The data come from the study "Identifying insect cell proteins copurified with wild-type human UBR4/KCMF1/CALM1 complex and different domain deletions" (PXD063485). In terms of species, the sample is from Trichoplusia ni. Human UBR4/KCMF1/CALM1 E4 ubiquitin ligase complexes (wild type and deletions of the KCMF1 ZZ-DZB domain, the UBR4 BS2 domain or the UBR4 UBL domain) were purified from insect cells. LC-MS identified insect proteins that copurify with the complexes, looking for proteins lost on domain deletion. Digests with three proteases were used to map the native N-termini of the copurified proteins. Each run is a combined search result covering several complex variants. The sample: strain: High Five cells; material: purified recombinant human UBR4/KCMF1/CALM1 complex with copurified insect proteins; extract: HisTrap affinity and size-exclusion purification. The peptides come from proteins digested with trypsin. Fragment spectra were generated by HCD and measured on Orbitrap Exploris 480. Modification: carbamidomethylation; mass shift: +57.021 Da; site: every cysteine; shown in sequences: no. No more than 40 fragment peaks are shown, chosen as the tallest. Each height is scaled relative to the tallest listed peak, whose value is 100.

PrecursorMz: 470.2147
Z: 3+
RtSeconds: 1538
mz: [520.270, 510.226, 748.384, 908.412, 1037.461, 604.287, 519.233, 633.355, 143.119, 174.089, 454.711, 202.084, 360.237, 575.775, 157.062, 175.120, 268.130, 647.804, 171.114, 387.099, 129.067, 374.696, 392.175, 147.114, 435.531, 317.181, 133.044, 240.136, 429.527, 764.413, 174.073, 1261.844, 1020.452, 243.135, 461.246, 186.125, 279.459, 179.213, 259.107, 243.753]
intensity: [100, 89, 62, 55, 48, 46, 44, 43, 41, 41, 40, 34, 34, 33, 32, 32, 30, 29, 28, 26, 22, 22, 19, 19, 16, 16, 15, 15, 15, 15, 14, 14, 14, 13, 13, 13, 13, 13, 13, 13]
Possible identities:
1) NSGLECDLCGRK (prob. 0.99)
Modified residues: only the fixed ones
Calculated monoisotopic mass: 1407.6235 Da
Bonds covered: 10 of 11
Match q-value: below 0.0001
Source protein: Uncharacterized protein LOC113508980 isoform X1 (LOC113508980, A0A7E5X457)
Species: Trichoplusia ni
Identified fragments: {"y1": 147.114, "y3": 360.237, "y4": 520.270, "y5": 633.355, "y5(2+)": 317.181, "y6": 748.384, "y6(2+)": 374.696, "y7": 908.412, "y7(2+)": 454.711, "y8": 1037.461, "y8(2+)": 519.233, "y9(2+)": 575.775, "y10(2+)": 604.287, "y11(2+)": 647.804, "b2": 202.084, "b3": 259.107, "y8-H2O(2+)": 510.226, "a2": 174.089, "int GL-CO": 143.119, "int GL": 171.114, "int LE": 243.135, "imm. C(cam)": 133.044}